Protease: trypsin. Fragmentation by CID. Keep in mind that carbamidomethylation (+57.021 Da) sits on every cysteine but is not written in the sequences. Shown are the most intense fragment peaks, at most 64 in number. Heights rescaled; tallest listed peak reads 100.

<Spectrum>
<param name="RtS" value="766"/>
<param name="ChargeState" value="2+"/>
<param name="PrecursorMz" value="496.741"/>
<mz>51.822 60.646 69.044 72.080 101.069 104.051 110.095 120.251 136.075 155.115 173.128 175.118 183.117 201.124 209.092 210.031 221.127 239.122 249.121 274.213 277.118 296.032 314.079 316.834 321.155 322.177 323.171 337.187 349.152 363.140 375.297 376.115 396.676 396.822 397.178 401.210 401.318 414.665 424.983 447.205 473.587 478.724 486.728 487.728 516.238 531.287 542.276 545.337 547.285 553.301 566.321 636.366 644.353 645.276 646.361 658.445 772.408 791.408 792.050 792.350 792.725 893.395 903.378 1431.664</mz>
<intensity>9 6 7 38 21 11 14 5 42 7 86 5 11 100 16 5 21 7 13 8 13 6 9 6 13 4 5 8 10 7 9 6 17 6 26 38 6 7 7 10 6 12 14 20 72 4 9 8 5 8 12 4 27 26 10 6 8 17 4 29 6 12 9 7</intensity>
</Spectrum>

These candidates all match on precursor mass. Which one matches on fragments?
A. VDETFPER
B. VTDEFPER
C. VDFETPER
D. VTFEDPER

Option D: VTFEDPER.

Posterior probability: 90%
Peak labels:
- 175.118: y_1
- 401.210: y_3
- 516.238: y_4
- 645.276: y_5
- 792.350: y_6
- 396.676: y_6++
- 893.395: y_7
- 447.205: y_7++
- 201.124: b_2
- 173.128: a_2
- 487.728: prec-H2O++
- 221.127: internal TF-CO
- 249.121: internal TF
- 277.118: internal FE
- 72.080: Imm-V